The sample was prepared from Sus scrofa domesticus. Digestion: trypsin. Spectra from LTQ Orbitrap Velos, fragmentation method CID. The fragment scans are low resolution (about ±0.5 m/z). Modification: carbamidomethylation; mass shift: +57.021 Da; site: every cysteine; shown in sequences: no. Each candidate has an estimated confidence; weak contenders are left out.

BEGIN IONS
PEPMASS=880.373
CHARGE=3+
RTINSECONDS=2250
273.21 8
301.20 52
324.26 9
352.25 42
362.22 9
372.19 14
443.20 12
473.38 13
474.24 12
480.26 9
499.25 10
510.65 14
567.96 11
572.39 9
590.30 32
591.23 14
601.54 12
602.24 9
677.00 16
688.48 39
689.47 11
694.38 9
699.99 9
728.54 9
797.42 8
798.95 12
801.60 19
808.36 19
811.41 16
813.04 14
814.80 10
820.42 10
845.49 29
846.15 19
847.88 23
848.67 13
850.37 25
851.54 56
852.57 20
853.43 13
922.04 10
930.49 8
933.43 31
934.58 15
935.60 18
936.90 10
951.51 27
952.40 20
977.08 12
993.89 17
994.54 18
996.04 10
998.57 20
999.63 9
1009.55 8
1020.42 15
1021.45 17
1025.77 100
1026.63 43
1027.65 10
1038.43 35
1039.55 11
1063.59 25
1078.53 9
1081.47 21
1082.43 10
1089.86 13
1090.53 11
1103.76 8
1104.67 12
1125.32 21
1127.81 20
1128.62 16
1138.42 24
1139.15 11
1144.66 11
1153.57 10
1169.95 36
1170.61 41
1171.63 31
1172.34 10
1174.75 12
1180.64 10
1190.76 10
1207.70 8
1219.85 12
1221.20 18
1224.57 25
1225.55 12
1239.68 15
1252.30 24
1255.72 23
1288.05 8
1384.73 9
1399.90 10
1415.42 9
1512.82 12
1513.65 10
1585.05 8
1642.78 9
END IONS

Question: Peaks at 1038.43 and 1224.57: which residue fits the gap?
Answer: Gap: 186.14 | Match: tryptophan (W) | Residue mass: 186.08

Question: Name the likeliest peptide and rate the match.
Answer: HYCEPYTSWCQEM(ox)YSQTKPK
Conf.: firm

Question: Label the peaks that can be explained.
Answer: y4 = 473.38, y5 = 601.54, y6 = 688.48, y7 = 851.54, y8 = 998.57, y10 = 1255.72, y12(2+) = 801.60, y16(2+) = 1025.77, y18(2+) = 1169.95, b2 = 301.20, b4 = 590.30, b6 = 850.37, b7 = 951.51, b8 = 1038.43, b9 = 1224.57, b3-H2O = 443.20, b7-H2O = 933.43, a2 = 273.21, b4 iso1 = 591.23, y6 iso1 = 689.47, y7 iso1 = 852.57, b7-H2O iso1 = 934.58, b7 iso1 = 952.40, y8 iso1 = 999.63, b8 iso1 = 1039.55, b9 iso1 = 1225.55

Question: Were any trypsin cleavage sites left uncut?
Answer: There are none.

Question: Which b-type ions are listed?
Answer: b2, b4, b6, b7, b8 and b9.

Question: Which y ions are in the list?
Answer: y4, y5, y6, y7, y8, y10, y12, y16 and y18.

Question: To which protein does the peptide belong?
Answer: MICOS complex subunit (APOO, A0A8D1MC70), residues 69 to 88.